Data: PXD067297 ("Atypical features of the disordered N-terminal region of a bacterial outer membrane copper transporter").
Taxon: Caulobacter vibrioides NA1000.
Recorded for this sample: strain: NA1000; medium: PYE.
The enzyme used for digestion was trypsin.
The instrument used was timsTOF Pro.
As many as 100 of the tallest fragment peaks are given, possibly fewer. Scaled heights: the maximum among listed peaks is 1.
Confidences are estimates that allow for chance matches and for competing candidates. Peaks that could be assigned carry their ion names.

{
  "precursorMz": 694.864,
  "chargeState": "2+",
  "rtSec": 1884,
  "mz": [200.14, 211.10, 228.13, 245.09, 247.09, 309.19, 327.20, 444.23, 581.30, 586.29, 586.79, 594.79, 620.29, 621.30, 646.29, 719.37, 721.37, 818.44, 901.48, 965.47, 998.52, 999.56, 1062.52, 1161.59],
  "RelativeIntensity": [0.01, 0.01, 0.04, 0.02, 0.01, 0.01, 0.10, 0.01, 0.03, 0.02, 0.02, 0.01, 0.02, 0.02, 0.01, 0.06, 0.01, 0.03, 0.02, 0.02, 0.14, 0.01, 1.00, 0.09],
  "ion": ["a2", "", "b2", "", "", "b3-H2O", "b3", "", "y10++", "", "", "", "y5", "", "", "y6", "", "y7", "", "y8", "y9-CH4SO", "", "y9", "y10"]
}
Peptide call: NLVPM(+15.99)VVEQTSR 99%
PTMs: oxidation on M5 | Formula: C58H101N17O20S | Intensity explained: 90% | Cleavages seen: 6 of 11 | Organism: Caulobacter vibrioides | Peptide ends: one end was not made by the enzyme | Order not shown by the fragments: N1-L2, E8-R12